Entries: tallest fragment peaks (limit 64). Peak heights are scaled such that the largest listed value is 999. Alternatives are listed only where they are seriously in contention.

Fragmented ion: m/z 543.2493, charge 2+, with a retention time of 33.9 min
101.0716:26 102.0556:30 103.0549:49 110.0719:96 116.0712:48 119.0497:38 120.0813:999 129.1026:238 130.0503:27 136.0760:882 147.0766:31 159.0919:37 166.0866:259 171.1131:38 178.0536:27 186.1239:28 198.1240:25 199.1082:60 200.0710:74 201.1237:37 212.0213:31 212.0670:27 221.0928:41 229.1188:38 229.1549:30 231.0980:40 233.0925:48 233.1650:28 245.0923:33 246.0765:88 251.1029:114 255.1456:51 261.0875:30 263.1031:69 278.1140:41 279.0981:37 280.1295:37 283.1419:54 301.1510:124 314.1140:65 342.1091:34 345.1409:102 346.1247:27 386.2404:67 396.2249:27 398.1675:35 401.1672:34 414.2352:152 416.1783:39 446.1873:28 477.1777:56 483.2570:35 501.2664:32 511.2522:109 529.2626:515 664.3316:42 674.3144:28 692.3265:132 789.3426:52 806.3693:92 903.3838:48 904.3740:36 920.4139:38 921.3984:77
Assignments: 166.0866 is y1 +F | 280.1295 is y2 +N | 186.1239 is b2 +KG | 301.1510 is b3 +D | 414.2352 is b4 +L | 529.2626 is b5 +D | 692.3265 is b6 +Y | 806.3693 is b7 +N | 920.4139 is b8 +N | 263.1031 is y2-NH3 | 283.1419 is b3-H2O | 396.2249 is b4-H2O | 199.1082 is b4-NH3++ | 511.2522 is b5-H2O | 674.3144 is b6-H2O | 789.3426 is b7-NH3 | 903.3838 is b8-NH3 | 386.2404 is a4 | 501.2664 is a5 | 664.3316 is a6 | 201.1237 is int DL-CO | 229.1188 is int DL | 251.1029 is int DY-CO | 278.1140 is int YN | 279.0981 is int DY | 401.1672 is int GDLD | 120.0813 is F immonium | 136.0760 is Y immonium
Interpretation: KGDLDYNNF [99%]
Chemical formula: C48H68N12O17
Monoisotopic mass: 1084.4825 Da
Explained intensity: 70%
Cleavages seen: 7 of 8
Observed mass: 1084.484 Da
Termini: one end was not made by the enzyme

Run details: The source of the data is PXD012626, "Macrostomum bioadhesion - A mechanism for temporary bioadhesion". The sample analysed here came from Macrostomum lignano. The sample: strain: DV1; material: tail tissue; extract: deglycosylated. The peptides come from proteins digested with Lys-N. Run on Q Exactive, fragmented with HCD.